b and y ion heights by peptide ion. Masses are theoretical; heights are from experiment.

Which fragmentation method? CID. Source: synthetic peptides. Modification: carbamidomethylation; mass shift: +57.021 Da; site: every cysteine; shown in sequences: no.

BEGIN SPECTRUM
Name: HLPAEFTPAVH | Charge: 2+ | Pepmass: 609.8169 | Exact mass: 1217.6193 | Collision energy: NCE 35
251.15:51 "b2"
255.15:1 "y2"
326.18:1 "y3"
336.18:1 "y6++"
348.18:1 "b6++"
348.20:1 "b3"
400.70:1 "y7++"
419.24:1 "b4"
423.24:6 "y4"
436.22:1 "y8++"
447.23:1 "b8++"
482.75:1 "b9++"
484.75:4 "y9++"
524.28:2 "y5"
532.28:1 "b10++"
541.29:6 "y10++"
548.28:2 "b5"
671.35:2 "y6"
695.35:2 "b6"
796.40:4 "b7"
800.39:1 "y7"
871.43:1 "y8"
893.45:1 "b8"
964.49:2 "b9"
968.48:100 "y9"
1063.56:15 "b10"
1081.57:2 "y10"
END SPECTRUM

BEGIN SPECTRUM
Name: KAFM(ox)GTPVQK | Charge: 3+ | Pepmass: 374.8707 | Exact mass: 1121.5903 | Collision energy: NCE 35
138.09:3 "y2++"
147.11:19 "y1"
174.11:1 "b3++"
187.62:1 "y3++"
200.14:2 "b2"
236.15:17 "y4++"
247.63:5 "b4++"
275.17:3 "y2"
276.14:2 "b5++"
286.67:1 "y5++"
315.18:1 "y6++"
326.66:98 "b6++"
347.21:44 "b3"
374.24:2 "y3"
375.19:2 "b7++"
471.29:100 "y4"
488.75:50 "b9++"
494.24:3 "b4"
497.75:8 "y9++"
551.26:1 "b5"
572.34:2 "y5"
629.36:2 "y6"
652.31:5 "b6"
776.40:1 "y7"
848.43:1 "b8"
END SPECTRUM

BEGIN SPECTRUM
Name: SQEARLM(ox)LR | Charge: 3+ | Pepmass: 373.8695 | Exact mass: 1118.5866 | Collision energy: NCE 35
175.12:12 "y1"
216.10:24 "b2"
218.12:1 "y3++"
274.66:1 "y4++"
286.64:1 "b5++"
288.20:1 "y2"
343.19:3 "b6++"
345.14:9 "b3"
352.72:44 "y5++"
388.23:18 "y6++"
416.70:1 "b7++"
435.24:2 "y3"
452.76:100 "y7++"
473.24:2 "b8++"
516.78:5 "y8++"
548.32:1 "y4"
572.28:10 "b5"
685.36:1 "b6"
775.46:1 "y6"
832.40:1 "b7"
945.48:1 "b8"
END SPECTRUM

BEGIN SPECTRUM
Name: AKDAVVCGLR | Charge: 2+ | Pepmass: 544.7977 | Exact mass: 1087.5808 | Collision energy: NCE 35
175.12:3 "y1"
200.14:14 "b2"
243.14:1 "b5++"
288.20:1 "y2"
315.17:12 "b3"
345.22:10 "y3"
352.20:1 "y6++"
372.69:1 "b7++"
386.20:8 "b4"
401.20:1 "b8++"
445.23:1 "y8++"
485.27:28 "b5"
505.26:29 "y4"
509.28:15 "y9++"
584.34:14 "b6"
604.32:67 "y5"
703.39:37 "y6"
744.37:6 "b7"
774.43:35 "y7"
801.39:2 "b8"
889.46:100 "y8"
914.48:6 "b9"
1017.55:1 "y9"
END SPECTRUM

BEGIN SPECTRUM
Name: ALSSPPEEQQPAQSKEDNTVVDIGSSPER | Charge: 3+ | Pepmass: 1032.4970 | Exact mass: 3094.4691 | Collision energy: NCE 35
359.19:1 "b4"
373.20:2 "y7++"
401.21:2 "y3"
456.25:1 "b5"
480.24:1 "y9++"
488.25:5 "y4"
553.30:1 "b6"
575.28:2 "y5"
580.30:1 "y11++"
632.30:17 "y6"
637.32:1 "y12++"
682.34:2 "b7"
745.38:19 "y7"
759.36:1 "y14++"
789.89:1 "b15++"
811.38:3 "b8"
854.41:4 "b16++"
860.41:16 "y8"
866.92:10 "y16++"
911.93:8 "b17++"
930.95:6 "y17++"
939.44:5 "b9"
959.48:21 "y9"
966.47:4 "y18++"
1015.00:58 "y19++"
1019.47:1 "b19++"
1058.55:9 "y10"
1067.50:11 "b10"
1069.01:7 "b20++"
1079.02:3 "y20++"
1118.54:7 "b21++"
1159.60:7 "y11"
1176.05:10 "b22++"
1207.58:8 "y22++"
1232.60:7 "b23++"
1235.59:3 "b12"
1261.11:2 "b24++"
1272.10:1 "y23++"
1273.64:7 "y12"
1304.62:1 "b25++"
1320.62:17 "y24++"
1348.14:2 "b26++"
1363.65:4 "b13"
1369.15:100 "y25++"
1388.67:3 "y13"
1396.66:1 "b27++"
1412.67:7 "y26++"
1450.68:1 "b14"
1456.18:21 "y27++"
1512.72:1 "y28++"
1517.71:1 "y14"
1578.78:1 "b15"
1645.80:1 "y15"
1707.82:1 "b16"
1732.83:1 "y16"
1822.85:1 "b17"
1860.89:1 "y17"
1936.89:1 "b18"
END SPECTRUM

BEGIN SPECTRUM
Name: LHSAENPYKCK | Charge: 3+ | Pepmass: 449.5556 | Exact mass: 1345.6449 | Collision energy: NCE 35
147.11:1 "y1"
205.11:1 "b4++"
218.12:1 "y3++"
251.15:22 "b2"
269.63:1 "b5++"
299.65:1 "y4++"
307.14:2 "y2"
326.66:1 "b6++"
338.18:2 "b3"
348.18:10 "y5++"
375.18:1 "b7++"
409.22:1 "b4"
435.24:3 "y3"
469.72:1 "y7++"
505.24:6 "y8++"
538.26:5 "b5"
548.76:100 "y9++"
598.30:2 "y4"
600.78:2 "b10++"
617.29:5 "y10++"
652.30:4 "b6"
695.35:3 "y5"
749.36:1 "b7"
809.40:1 "y6"
912.42:1 "b8"
938.44:1 "y7"
1009.48:1 "y8"
1040.52:1 "b9"
END SPECTRUM